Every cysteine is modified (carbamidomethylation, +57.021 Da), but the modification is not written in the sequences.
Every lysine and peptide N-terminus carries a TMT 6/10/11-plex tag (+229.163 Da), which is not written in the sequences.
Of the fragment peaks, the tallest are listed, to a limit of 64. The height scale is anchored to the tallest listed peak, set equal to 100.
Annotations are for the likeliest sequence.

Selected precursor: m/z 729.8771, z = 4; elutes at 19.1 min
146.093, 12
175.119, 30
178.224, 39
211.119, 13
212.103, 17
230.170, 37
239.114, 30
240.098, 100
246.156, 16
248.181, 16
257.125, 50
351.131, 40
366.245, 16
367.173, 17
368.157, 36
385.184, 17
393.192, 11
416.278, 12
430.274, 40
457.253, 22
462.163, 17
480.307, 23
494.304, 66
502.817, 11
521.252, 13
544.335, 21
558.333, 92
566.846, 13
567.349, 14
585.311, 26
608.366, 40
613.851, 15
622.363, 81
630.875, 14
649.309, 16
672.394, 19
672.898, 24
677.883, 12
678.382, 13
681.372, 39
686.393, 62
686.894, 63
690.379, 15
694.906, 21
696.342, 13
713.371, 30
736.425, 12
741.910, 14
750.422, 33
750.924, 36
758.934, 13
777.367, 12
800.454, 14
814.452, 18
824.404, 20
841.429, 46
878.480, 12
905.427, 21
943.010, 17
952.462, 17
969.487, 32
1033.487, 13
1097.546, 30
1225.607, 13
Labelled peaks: y1 +R = 175.119; y2 +A = 246.156; y3 +M[+15.9949] = 393.192; y4 +Q = 521.252; y5 +Q = 649.309; y6 +Q = 777.367; y7 +Q = 905.427; y8 +Q = 1033.487; b3²⁺ +GKS = 366.245; b4²⁺ +Q = 430.274; b5²⁺ +Q = 494.304; b6²⁺ +Q = 558.333; b7²⁺ +Q = 622.363; b8²⁺ +Q = 686.393; b9²⁺ +Q = 750.422; b10²⁺ +Q = 814.452; b11²⁺ +Q = 878.480; y4-CH4SO = 457.253; y5-CH4SO = 585.311; y6-CH4SO = 713.371; y7-CH4SO = 841.429; y8-CH4SO = 969.487; y9-CH4SO = 1097.546; y10-CH4SO = 1225.607; b7-NH3²⁺ = 613.851; b8-NH3²⁺ = 677.883; b9-NH3²⁺ = 741.910; internal QQQ = 385.184; intact tag = 230.170; b8-NH3²⁺ 13C = 678.382; b8²⁺ 13C = 686.894; b9²⁺ 13C = 750.924
Matches:
1. GKSQQQQQQQQQQQQQQM[+15.9949]AR, 99%
PTMs: oxidation on M18
Calculated mass: 2915.4786 Da
Precursor mass error: +0.2 ppm
Explained intensity: 56%
Stretches of unproven order: G1-S3

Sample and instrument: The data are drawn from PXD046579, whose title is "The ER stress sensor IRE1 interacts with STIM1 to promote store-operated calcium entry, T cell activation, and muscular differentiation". Biological source: Mus musculus. Lysis, trypsin digestion, TMT labelling, pooling, Fe-NTA phosphopeptide enrichment; nanoLC C18 180 min gradient on Orbitrap Fusion Lumos, DDA with HCD MS2 in Orbitrap. Experimental condition: strain: mouse embryonic fibroblasts; material: cells; medium: 25 mM glucose medium; extract: Fe-NTA phosphopeptide enrichment; mixed genotypes: IRE1 knockout and IRE1 knockout with IRE1-HA re-expression. Digestion was done with trypsin. Spectra were recorded on Orbitrap Fusion Lumos using HCD fragmentation.